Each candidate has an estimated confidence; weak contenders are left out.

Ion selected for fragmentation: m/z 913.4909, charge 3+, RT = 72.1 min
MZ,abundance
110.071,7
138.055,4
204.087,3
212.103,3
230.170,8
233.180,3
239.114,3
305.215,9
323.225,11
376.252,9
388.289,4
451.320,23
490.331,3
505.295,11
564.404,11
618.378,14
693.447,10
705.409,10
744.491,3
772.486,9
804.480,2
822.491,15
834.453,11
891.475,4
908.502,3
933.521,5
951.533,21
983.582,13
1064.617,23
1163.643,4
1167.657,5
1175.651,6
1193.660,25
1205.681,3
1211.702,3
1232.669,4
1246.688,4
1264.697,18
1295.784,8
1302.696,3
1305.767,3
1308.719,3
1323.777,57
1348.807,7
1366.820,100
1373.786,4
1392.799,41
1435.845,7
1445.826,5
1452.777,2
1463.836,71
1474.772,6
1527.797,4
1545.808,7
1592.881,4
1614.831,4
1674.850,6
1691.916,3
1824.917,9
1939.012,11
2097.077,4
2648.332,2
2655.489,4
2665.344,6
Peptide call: [TMTpro]-AELSEGK[TMTpro]C[Trioxidation]AELEEELK[TMTpro], probability 90%
Elemental formula: C98[13C]21H199N21[15N]6O42S | Error: -0.2 ppm | Intensity explained: 46% | Bonds covered: 15 of 15 | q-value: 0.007 | From protein: Tropomyosin alpha-1 chain (Tpm1, P04692) | Protein positions: 183-198 | Measured neutral mass: 2737.451 Da
Peak annotations: 305.215 [cleaved tag]; 376.252 [b1]; 451.320 [y1]; 490.331 [int. GK[TMTpro]]; 505.295 [b2]; 564.404 [y2]; 618.378 [b3]; 693.447 [y3]; 705.409 [b4]; 804.480 [y4-18]; 822.491 [y4]; 834.453 [b5]; 891.475 [b6]; 933.521 [y5-18]; 951.533 [y5]; 1064.617 [y6]; 1175.651 [y7-18]; 1193.660 [y7]; 1246.688 [y8-18]; 1264.697 [y8]; 1295.784 [a7]; 1305.767 [b7-18]; 1323.777 [b7]; 1474.772 [b8]; 1527.797 [b9-18]; 1545.808 [b9]; 1674.850 [b10]

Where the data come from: Species: Rattus norvegicus. Sample details: material: hippocampus; time: young adult (8 weeks old at start); tmt mix: ethanol gavage and water gavage rats; fraction: 13. Peptides were generated by digestion with trypsin. The mass spectrometer used for acquisition was Q Exactive HF.